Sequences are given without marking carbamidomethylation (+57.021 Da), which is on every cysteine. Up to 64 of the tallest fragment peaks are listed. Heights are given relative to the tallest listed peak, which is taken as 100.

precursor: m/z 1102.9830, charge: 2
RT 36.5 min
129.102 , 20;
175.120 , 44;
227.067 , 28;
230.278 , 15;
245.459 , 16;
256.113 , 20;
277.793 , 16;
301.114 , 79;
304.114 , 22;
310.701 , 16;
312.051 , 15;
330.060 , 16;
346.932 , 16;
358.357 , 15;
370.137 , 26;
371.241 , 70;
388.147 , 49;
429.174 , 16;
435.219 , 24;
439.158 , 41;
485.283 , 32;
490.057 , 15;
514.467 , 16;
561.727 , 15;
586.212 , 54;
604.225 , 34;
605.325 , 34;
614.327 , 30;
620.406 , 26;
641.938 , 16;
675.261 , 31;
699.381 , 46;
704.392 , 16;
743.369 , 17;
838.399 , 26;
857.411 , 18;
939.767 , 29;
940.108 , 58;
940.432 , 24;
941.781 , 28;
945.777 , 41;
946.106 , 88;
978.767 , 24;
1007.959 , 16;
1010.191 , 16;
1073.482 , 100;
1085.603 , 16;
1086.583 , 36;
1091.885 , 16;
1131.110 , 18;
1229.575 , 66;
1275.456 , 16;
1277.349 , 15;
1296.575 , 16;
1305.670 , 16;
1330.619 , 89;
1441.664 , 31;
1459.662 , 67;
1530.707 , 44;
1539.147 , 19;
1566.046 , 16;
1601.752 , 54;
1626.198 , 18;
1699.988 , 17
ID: (carb)-EQSSEAAETGVSENEENPVR [confident]
Elemental formula: C86H137N27O41
Backbone bonds with an ion: 14 of 19
Protein: Sister chromatid cohesion protein PDS5 homolog A (PDS5A, Q29RF7)
Location: 1184-1203
Organism: Homo sapiens
Neutral mass: 2203.951 Da
What each peak is: y9+ 1073.482; y12+ 1330.619; b2+ 301.114; y3+ 371.241; y13+ 1459.662; y11+ 1229.575; y15+ 1601.752; b5-H2O+ 586.212; b3+ 388.147; y14+ 1530.707; y1+ 175.120; b5+ 604.225; y4+ 485.283; b6+ 675.261; y13-H2O+ 1441.664; y5+ 614.327; b3-H2O+ 370.137; internal SSE 304.114; y7+ 857.411; y6+ 743.369; y19-H2O++ 1007.959

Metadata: The sample under study is from Homo sapiens. Cleavage enzyme: trypsin. The peptide ions were fragmented by HCD.